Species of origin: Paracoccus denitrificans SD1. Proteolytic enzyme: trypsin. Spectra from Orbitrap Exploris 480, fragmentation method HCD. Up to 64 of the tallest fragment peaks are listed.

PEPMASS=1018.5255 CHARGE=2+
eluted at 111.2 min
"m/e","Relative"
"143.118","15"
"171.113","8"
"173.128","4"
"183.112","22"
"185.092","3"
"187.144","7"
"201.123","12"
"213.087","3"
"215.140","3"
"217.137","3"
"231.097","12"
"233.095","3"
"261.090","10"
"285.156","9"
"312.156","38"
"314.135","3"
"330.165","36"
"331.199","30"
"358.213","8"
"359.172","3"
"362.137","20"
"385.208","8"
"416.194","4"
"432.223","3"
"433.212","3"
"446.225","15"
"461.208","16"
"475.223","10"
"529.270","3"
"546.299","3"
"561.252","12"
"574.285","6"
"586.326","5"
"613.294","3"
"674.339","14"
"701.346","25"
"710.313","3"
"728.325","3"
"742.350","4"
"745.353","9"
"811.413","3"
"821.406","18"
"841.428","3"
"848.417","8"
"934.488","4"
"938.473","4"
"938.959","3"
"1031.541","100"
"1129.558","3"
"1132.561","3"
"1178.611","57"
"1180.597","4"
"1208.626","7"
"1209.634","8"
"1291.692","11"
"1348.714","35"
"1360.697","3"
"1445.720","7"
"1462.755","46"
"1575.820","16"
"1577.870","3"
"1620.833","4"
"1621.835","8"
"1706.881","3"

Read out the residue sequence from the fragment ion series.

The uncharged mass of the precursor at m/z 1018.5255 (2+) is 2035.036 Da.

y-ion ladder, read starting at the C-terminus, from H2O plus a proton (19.018):
y(n) 331.199: +312.181 = a gap of unknown composition
y(n) 446.225: +115.026 = D
y(n) 561.252: +115.027 = D
y(n) 674.339: +113.087 = L/I
y(n) 821.406: +147.067 = F
y(n) 934.488: +113.082 = L/I
y(n) 1031.541: +97.053 = P
y(n) 1178.611: +147.070 = F
y(n) 1291.692: +113.081 = L/I
y(n) 1348.714: +57.022 = G
y(n) 1462.755: +114.041 = N
y(n) 1706.881: +244.126 = perhaps F + P, or L/I + M (order unknown)
Step from the final y ion to the whole peptide (MH+): 329.16 = a gap of unknown composition

The b ladder begins at 1.007 (a proton) and is read from the N-terminus:
b2 201.123: +200.116 = perhaps L/I + S, or T + V (order unknown)
b3 330.165: +129.042 = E
b4 461.208: +131.043 = M
b5 574.285: +113.077 = L/I
b7 745.353: +171.068 = perhaps G + N (order unknown)

These steps get as far as [gap 200.116]EMLNGLFPLFLDD[gap 312.181], leaving the gaps open. Each L may be isoleucine.

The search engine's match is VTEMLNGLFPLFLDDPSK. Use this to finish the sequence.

Gap 200.116 -> VT (200.116)
Gap 312.181 -> PSK (312.180)
The whole peptide comes to 2035.034 Da, against 2035.036 measured.

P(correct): 0.99
Fragment ions: 331.199 = y3, 446.225 = y4, 561.252 = y5, 674.339 = y6, 821.406 = y7, 934.488 = y8, 1031.541 = y9, 1178.611 = y10, 1291.692 = y11, 1348.714 = y12, 1462.755 = y13, 1706.881 = y15, 201.123 = b2, 330.165 = b3, 461.208 = b4, 574.285 = b5, 745.353 = b7, 1445.720 = y13-17, 183.112 = b2-18, 312.156 = b3-18, 728.325 = b7-17, 173.128 = a2, 433.212 = a4, 546.299 = a5, 143.118 = internal-GL-28, 171.113 = internal-GL, 185.092 = internal-PS, 213.087 = internal-DP, 231.097 = internal-TE, 233.095 = internal-EM-28, 261.090 = internal-EM, 285.156 = internal-LNG, 358.213 = internal-LFP, 359.172 = internal-MLN, 362.137 = internal-TEM, 416.194 = internal-MLNG, 432.223 = internal-NGLF, 475.223 = internal-TEML, 586.326 = internal-PLFLD, 701.346 = internal-PLFLDD